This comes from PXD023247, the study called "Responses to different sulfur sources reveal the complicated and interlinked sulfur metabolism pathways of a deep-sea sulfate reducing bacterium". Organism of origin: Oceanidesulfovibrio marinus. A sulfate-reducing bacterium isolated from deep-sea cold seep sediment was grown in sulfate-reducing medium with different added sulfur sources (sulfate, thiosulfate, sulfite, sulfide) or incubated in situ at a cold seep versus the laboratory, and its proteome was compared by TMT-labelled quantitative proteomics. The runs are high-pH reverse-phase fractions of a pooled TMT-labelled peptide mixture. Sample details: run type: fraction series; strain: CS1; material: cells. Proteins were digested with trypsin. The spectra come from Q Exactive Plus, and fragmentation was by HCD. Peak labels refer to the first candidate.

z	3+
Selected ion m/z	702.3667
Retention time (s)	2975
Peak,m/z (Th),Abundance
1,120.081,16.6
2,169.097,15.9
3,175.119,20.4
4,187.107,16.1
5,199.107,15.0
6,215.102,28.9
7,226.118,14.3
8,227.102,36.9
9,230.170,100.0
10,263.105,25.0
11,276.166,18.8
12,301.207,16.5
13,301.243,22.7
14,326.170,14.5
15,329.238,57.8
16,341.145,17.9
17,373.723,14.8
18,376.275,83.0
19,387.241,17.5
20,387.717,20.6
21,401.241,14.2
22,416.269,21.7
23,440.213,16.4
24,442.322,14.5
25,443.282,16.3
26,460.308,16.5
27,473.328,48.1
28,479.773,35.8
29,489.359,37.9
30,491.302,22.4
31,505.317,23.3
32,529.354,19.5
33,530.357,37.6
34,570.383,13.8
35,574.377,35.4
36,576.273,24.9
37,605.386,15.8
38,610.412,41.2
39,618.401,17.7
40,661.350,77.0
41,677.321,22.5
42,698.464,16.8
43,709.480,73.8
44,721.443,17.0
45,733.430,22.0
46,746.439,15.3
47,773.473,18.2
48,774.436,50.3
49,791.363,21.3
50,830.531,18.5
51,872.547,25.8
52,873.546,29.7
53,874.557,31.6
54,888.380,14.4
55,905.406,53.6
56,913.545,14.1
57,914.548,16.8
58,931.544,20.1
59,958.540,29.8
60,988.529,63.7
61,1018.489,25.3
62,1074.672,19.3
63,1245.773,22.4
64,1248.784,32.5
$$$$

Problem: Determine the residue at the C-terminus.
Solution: Arginine (R)

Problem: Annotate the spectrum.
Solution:
175.119,y1+
276.166,y2+
576.273,y5+
677.321,y6+
791.363,y7+
905.406,y8+
1018.489,y9+
329.238,b1+
443.282,b3+
661.350,b4+
774.436,b5+
988.529,b7+
888.380,y8-NH3+
301.243,a1+
746.439,a5+
230.170,intact tag

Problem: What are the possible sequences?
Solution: (tmt)-VGGW(diox)IVDVLNNTGNETR
Estimated probability: 0.90

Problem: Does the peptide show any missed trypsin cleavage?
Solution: The peptide contains none.

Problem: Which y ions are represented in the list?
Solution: y1, y2, y5, y6, y7, y8 and y9.

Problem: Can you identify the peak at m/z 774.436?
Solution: The ion b5+ gives the peak at m/z 774.436; it corresponds to the first 5 residues (VGGWI), charge 1+.

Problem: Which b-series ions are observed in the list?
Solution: b1, b3, b4, b5 and b7.